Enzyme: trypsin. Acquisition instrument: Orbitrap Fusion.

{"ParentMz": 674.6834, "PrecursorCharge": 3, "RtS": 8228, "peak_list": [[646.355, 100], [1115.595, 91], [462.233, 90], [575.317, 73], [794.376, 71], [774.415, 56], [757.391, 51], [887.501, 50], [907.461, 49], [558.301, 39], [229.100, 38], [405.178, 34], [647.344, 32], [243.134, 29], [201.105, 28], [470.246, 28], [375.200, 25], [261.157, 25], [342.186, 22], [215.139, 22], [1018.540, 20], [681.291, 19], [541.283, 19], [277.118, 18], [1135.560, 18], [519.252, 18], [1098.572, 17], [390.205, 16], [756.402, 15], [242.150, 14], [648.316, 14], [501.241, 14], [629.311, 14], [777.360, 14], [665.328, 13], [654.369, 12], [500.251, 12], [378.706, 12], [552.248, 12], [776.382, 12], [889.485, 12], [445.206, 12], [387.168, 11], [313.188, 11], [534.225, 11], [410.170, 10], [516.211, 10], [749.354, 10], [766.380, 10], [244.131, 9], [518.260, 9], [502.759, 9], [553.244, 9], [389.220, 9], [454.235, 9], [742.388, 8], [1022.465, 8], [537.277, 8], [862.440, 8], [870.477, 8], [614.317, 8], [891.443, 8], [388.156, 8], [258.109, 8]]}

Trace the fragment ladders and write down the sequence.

With m/z 674.6834 and charge 3+, the precursor has a neutral mass of 2021.028 Da.

y ions: C-terminus first, starting mass water plus a proton (19.018):
y2 261.157: +242.139 = a gap (could be E + L/I, or K + N, in either order)
y3 375.200: +114.043 = N
y4 462.233: +87.033 = S
y5 575.317: +113.084 = L/I
y6 646.355: +71.038 = A
y7 774.415: +128.060 = Q
y8 887.501: +113.086 = L/I
y9 1018.540: +131.039 = M
y10 1115.595: +97.055 = P
Subtracting the last y ion from MH+: 906.44 = a gap of unknown composition

Stepping through the b ions from the N-terminus, beginning from a proton (1.007):
b2 243.134: +242.127 = a gap (could be E + L/I, or K + N, in either order)
b3 390.205: +147.071 = F
b4 519.252: +129.047 = E
b6 794.376: +275.124 = a gap (could be F + Q, or K + M(+15.99), in either order)
b7 907.461: +113.085 = L/I
b9 1135.560: +228.099 = a gap (could be D + L/I, or E + V, or M + P, or N + N, in either order)

Result: (242.127 Da)FE(275.124 Da)LPMLQALSN(242.139 Da), incomplete where a mass is shown. Read L as L or I.

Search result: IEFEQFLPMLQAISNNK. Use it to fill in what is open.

IE accounts for the 242.127 gap (calc. 242.127).
QF accounts for the 275.124 gap (calc. 275.127).
NK accounts for the 242.139 gap (calc. 242.138).
Its calculated mass is 2021.029 Da, and the precursor gives 2021.028.

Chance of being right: 99%
Interpreted peaks: 201.11 internal PM-CO | 215.14 a2 | 229.10 internal PM | 242.15 internal LQ | 243.13 b2 | 244.13 y2-NH3 | 258.11 internal EQ | 261.16 y2 | 277.12 internal EF | 313.19 internal LQA | 342.19 internal LPM | 375.20 y3 | 378.71 y7-H2O²⁺ | 387.17 internal FEQ-H2O | 389.22 internal QFL | 390.21 b3 | 405.18 internal FEQ | 445.21 y4-NH3 | 462.23 y4 | 470.25 internal PMLQ | 501.24 b4-H2O | 518.26 internal EQFL | 519.25 b4 | 534.23 internal EFEQ | 541.28 internal PMLQA | 552.25 internal FEQF | 558.30 y10²⁺ | 575.32 y5 | 646.36 y6 | 654.37 internal PMLQAI | 756.40 y7-H2O | 757.39 y7-NH3 | 766.38 a6 | 774.42 y7 | 794.38 b6 | 870.48 y8-NH3 | 887.50 y8 | 907.46 b7 | 1018.54 y9 | 1098.57 y10-NH3 | 1115.60 y10 | 1135.56 b9